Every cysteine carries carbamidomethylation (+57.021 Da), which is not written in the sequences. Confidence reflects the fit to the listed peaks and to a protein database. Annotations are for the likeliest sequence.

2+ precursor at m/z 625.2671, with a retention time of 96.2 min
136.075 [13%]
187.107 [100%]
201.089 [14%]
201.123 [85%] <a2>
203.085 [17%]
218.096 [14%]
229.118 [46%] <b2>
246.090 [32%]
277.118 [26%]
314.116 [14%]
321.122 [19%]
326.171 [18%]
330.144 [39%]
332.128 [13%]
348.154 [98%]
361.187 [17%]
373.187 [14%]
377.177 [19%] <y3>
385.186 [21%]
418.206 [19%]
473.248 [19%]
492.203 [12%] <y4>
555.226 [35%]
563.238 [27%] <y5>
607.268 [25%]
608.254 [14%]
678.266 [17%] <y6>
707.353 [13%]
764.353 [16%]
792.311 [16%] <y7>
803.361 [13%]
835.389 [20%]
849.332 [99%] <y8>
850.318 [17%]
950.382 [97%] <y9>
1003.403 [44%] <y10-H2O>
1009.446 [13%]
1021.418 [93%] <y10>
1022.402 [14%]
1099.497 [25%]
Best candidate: DIATGNDADSDR, very high
PTMs: none
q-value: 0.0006
Neutral mass: 1248.520 Da

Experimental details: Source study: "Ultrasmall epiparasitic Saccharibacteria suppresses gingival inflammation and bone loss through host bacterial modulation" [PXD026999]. The sample under study is from Schaalia odontolytica. Sample details: material: cell wall; medium: brain heart infusion (BHI) broth; time: 24 h growth; extract: mutanolysin-released cell wall proteins. Protease: trypsin. Instrument of acquisition: Orbitrap Fusion.